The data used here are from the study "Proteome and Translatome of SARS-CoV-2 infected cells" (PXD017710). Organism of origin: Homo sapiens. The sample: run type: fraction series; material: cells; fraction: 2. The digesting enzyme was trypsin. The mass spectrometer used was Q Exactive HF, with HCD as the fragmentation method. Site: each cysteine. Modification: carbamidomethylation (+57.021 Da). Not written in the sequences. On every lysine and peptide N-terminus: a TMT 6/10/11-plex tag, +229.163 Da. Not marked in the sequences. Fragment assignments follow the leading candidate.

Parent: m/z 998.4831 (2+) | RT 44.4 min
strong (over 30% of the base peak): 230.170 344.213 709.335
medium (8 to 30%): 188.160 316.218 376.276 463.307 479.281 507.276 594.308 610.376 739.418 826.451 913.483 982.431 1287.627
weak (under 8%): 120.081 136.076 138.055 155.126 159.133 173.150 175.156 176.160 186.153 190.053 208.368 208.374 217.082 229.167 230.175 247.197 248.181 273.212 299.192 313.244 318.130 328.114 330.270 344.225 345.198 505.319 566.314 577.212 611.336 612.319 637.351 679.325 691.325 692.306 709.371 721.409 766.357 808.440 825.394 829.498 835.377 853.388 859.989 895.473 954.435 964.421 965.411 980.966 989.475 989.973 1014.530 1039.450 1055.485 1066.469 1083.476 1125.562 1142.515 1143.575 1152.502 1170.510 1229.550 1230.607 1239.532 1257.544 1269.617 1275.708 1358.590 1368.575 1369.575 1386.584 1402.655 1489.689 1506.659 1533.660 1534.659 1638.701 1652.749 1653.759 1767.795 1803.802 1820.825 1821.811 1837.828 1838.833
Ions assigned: 120.081 = Imm-F, 136.076 = Imm-Y, 217.082 = internal-SE, 230.170 = cleaved tag, 316.218 = a1+, 318.130 = internal-SET, 344.213 = b1+, 376.276 = y1+, 463.307 = y2+, 479.281 = a2+, 507.276 = b2+, 566.314 = a3+, 594.308 = b3+, 610.376 = y3+, 691.325 = b4-H2O+, 692.306 = b4-NH3+, 709.335 = b4+, 721.409 = y4-H2O+, 739.418 = y4+, 766.357 = b5+, 808.440 = y5-H2O+, 825.394 = a6+, 826.451 = y5+, 835.377 = b6-H2O+, 853.388 = b6+, 895.473 = y6-H2O+, 913.483 = y6+, 954.435 = a7+, 964.421 = b7-H2O+, 965.411 = b7-NH3+, 982.431 = b7+, 989.475 = precursor-H2O++, 989.973 = precursor-NH3++, 1014.530 = y7+, 1055.485 = a8+, 1083.476 = b8+, 1125.562 = y8-H2O+, 1142.515 = a9+, 1143.575 = y8+, 1152.502 = b9-H2O+, 1170.510 = b9+, 1229.550 = a10+, 1230.607 = y9+, 1239.532 = b10-H2O+, 1257.544 = b10+, 1269.617 = y10-H2O+, 1287.627 = y10+, 1358.590 = a11+, 1368.575 = b11-H2O+, 1369.575 = b11-H2O+ M+1, 1386.584 = b11+, 1402.655 = y11+, 1489.689 = y12+, 1533.660 = b12+, 1534.659 = b12+ M+1, 1652.749 = y13+, 1653.759 = y13+ M+1
Best hit: NYSDGSETSSEFSK
Posterior probability: 0.99
Next best: none
Chemical formula: C79[13C]8H132N18[15N]2O33 | Monoisotopic mass: 1994.9475 Da | Precursor mass error: +2.1 ppm | Explained intensity: 81% | Backbone bonds with an ion: 13 of 13 | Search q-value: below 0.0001 | Source protein: Oxysterol-binding protein-related protein 3 (OSBPL3, Q9H4L5) | Precursor neutral mass: 1994.952 Da